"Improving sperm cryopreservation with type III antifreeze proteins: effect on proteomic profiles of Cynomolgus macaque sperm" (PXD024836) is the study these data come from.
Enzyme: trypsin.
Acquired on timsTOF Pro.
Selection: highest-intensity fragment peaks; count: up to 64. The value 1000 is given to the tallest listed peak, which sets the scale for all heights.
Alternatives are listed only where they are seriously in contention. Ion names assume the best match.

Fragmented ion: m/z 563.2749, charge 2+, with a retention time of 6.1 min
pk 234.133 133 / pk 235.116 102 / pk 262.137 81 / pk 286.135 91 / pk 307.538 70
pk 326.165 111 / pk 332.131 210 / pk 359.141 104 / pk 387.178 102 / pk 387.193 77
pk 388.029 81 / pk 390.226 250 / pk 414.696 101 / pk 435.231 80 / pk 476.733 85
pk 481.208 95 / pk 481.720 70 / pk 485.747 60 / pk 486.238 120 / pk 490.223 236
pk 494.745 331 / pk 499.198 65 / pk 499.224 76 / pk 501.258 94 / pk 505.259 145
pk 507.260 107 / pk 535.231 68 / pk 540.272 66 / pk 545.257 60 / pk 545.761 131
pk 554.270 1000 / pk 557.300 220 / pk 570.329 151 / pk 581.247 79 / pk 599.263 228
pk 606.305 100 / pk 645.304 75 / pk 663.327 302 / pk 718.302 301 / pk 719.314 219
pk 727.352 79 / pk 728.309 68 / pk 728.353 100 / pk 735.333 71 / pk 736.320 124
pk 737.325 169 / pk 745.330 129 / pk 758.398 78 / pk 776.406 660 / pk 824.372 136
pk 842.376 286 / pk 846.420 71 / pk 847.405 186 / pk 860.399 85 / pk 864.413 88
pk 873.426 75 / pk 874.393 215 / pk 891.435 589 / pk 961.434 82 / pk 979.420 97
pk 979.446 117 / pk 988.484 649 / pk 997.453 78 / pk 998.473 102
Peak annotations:
y2 +DK 262.137
y3 +K 390.226
y4 +D 505.259
y5 +T 606.305
y6 +G 663.327
y7 +L 776.406
y8 +D 891.435
y9 +P 988.484
y9^2 494.745
b2 +HP 235.116
b7 736.320
b8 +K 864.413
b9 +D 979.446
b9^2 490.223
y7-H2O 758.398
y8-H2O 873.426
y9-H2O^2 485.747
y9-NH3^2 486.238
b3-H2O 332.131
b7-H2O 718.302
b9-H2O 961.434
prec-H2O^2 554.270
int(DLG) 286.135
int(PDL) 326.165
int(PDLGTD) 599.263
Leading candidate: HPDLGTDKDK
Probability: 0.99
PTMs: none
Elemental formula: C47H76N14O18
Theoretical neutral mass: 1124.5462 Da
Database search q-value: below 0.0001
Observed mass: 1124.535 Da
Residues the ladder does not order: none